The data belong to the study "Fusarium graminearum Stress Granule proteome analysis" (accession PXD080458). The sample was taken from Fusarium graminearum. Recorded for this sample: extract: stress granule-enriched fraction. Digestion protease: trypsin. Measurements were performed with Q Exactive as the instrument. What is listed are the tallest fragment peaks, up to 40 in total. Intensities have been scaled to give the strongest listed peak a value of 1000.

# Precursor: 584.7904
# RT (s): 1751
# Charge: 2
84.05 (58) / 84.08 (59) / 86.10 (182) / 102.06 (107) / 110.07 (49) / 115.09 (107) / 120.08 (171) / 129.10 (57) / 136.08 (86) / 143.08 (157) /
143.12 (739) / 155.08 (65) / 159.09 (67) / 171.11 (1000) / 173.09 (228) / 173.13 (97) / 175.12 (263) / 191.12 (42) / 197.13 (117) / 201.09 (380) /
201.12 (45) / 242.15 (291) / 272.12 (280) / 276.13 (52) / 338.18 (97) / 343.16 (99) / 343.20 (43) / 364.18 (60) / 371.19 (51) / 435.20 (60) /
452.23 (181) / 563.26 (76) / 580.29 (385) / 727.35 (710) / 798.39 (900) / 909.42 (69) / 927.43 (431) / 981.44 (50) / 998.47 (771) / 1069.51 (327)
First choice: VAAEAFQNYR
Estimated probability: 0.99
Formula: C52H77N15O16; Theoretical neutral mass: 1167.5673 Da; Error: -0.9 ppm; Species: Gibberella zeae; Neutral mass: 1167.566 Da
Fragment assignments:
84.05,imm(E-H2O)
102.06,imm(E)
115.09,int. AA-CO
120.08,imm(F)
136.08,imm(Y)
143.08,int. AA
143.12,a2
171.11,b2
173.09,int. AE-CO
175.12,y1
201.09,int. AE
242.15,b3
272.12,int. AAE
276.13,int. FQ
338.18,y2
343.16,int. AAEA
343.20,a4
364.18,y5++
371.19,b4
435.20,y3-NH3
452.23,y3
563.26,y4-NH3
580.29,y4
727.35,y5
798.39,y6
909.42,y7-H2O
927.43,y7
981.44,y8-NH3
998.47,y8
1069.51,y9